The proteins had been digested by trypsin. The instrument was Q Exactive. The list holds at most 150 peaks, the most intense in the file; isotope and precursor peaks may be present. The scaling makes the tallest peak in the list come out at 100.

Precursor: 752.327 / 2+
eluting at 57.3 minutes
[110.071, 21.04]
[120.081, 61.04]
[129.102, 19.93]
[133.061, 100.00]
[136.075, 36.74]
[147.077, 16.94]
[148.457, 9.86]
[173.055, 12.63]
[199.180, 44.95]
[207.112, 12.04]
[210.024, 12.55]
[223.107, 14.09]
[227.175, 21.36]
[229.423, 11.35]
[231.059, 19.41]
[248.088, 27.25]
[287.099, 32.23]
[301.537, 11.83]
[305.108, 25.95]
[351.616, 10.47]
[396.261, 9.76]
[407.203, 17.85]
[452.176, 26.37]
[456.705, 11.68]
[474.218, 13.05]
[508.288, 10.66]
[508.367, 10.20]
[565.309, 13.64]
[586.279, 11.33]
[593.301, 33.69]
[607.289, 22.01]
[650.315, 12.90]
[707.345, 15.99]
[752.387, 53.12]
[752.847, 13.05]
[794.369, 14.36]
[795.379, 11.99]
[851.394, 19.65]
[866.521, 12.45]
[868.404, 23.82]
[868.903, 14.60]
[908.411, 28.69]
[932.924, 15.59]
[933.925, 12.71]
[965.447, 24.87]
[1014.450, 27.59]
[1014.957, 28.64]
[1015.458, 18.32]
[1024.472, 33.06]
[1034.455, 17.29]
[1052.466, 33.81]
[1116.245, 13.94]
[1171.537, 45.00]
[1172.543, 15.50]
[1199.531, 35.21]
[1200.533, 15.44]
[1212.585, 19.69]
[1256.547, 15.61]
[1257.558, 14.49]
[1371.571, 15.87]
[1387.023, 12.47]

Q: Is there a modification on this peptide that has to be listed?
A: Modifications to report: none.

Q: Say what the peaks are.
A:
- 133.061: y1
- 120.081: F immonium
- 1171.537: a13
- 136.075: Y immonium
- 1199.531: b13
- 1052.466: b12
- 593.301: b5
- 1024.472: a12
- 287.099: y3-H2O
- 908.411: b10
- 248.088: y2
- 452.176: y4
- 305.108: y3
- 965.447: b11
- 851.394: b9
- 231.059: y2-NH3
- 407.203: b3
- 1034.455: b12-H2O
- 707.345: b7
- 1371.571: b15
- 1256.547: b14
- 1172.543: a13 M+1
- 1200.533: b13 M+1
- 1257.558: b14 M+1
- 794.369: b8
- 223.107: a2
- 565.309: a5
- 474.218: b11-H2O²⁺
- 650.315: b6
- 173.055: internal GD
- 795.379: b8 M+1

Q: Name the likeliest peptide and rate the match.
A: SYRSVGGSGGGSFGDN - 0.99

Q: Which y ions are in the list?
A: y1, y2, y3 and y4.

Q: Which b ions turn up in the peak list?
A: b3, b5, b6, b7, b8, b9, b10, b11, b12, b13, b14 and b15.

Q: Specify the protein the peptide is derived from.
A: Prelamin-A/C (LMNA, P02545, Homo sapiens), residues 625 to 640.